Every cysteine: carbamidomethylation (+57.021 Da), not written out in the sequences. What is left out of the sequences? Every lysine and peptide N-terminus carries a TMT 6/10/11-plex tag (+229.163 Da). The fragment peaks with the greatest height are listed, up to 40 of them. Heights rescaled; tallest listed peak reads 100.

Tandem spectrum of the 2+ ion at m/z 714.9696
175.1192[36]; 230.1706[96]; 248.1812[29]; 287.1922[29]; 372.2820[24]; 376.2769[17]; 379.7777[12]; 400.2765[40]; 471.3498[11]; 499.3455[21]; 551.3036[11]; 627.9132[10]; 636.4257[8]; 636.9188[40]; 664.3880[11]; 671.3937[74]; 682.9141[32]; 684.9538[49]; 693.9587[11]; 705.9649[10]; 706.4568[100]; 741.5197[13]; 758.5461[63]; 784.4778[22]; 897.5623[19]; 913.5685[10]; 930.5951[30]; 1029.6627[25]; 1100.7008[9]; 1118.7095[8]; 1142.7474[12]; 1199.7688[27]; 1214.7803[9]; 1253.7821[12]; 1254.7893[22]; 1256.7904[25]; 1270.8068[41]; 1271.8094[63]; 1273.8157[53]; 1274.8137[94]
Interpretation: GLVGDIIKR
Assignment confidence: high, 99%
Formula: C59[13C]8H119N15[15N]2O16 | Calculated monoisotopic mass: 1427.9230 Da | Precursor mass error: +1.2 ppm | Intensity explained: 54% | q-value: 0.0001 | Protein: Nucleoside diphosphate kinase (LOC100765627, G3HBD3) | Measured neutral mass: 1427.925 Da | Residues the ladder does not order: G4-D5
Peak annotations: y1+ at 175.1192; intact tag at 230.1706; b1+ at 287.1922; a2+ at 372.2820; y4++ at 379.7777; b2+ at 400.2765; a3+ at 471.3498; b3+ at 499.3455; b8++ at 627.9132; b5+ at 671.3937; precursor-H2O++ at 705.9649; precursor-NH3++ at 706.4568; y4-NH3+ at 741.5197; y4+ at 758.5461; b6+ at 784.4778; b7+ at 897.5623; y6-NH3+ at 913.5685; y6+ at 930.5951; y7+ at 1029.6627; y8+ at 1142.7474

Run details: Species sampled: Cricetulus griseus. Sample details: tmt channels: CHO-K1-IgG cells, CHL-YN-IgG cells, lung tissue (triplicates); fraction: 24. For digestion, trypsin was used. Spectra from Orbitrap Fusion Lumos, fragmentation method HCD.